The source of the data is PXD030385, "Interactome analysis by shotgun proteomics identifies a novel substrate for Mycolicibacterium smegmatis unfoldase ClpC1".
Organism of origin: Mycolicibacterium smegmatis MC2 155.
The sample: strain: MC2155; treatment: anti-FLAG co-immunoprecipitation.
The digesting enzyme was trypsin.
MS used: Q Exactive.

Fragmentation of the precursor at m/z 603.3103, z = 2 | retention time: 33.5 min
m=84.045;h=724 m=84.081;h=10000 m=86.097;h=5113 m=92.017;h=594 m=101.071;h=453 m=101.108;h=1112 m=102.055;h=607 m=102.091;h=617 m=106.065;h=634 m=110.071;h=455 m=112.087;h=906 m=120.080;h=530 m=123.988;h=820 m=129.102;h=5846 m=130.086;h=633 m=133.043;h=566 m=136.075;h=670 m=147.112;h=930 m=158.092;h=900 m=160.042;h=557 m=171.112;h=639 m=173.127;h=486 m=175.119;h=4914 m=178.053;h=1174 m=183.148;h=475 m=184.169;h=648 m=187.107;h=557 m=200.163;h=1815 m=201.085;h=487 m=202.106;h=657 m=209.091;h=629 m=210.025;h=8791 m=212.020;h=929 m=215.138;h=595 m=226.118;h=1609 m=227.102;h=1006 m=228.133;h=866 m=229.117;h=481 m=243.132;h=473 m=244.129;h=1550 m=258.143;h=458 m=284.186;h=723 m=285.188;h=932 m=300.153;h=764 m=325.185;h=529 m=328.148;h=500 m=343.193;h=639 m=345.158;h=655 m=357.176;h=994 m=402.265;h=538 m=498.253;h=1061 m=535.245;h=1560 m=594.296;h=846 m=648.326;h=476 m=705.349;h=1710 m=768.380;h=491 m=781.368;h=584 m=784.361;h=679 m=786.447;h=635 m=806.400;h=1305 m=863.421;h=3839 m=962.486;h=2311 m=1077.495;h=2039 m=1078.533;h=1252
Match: KDVGTGISASDR 99%
Modified residues: none | Calculated monoisotopic mass: 1204.6048 Da | Share of listed intensity explained: 47% | Cleavages seen: 7 of 11 | Protein's organism: Mycolicibacterium smegmatis
Fragment annotation: 84.081: imm K-NH3 | 86.097: imm L/I | 101.108: a1 | 112.087: imm R-NH3 | 158.092: y1-NH3 | 175.119: y1 | 226.118: b2-H2O | 227.102: b2-NH3 | 244.129: b2 | 258.143: internal-VGT | 325.185: b3-H2O | 343.193: b3 | 535.245: y5 | 594.296: p-H2O++ | 648.326: y6 | 705.349: y7 | 806.400: y8 | 863.421: y9 | 962.486: y10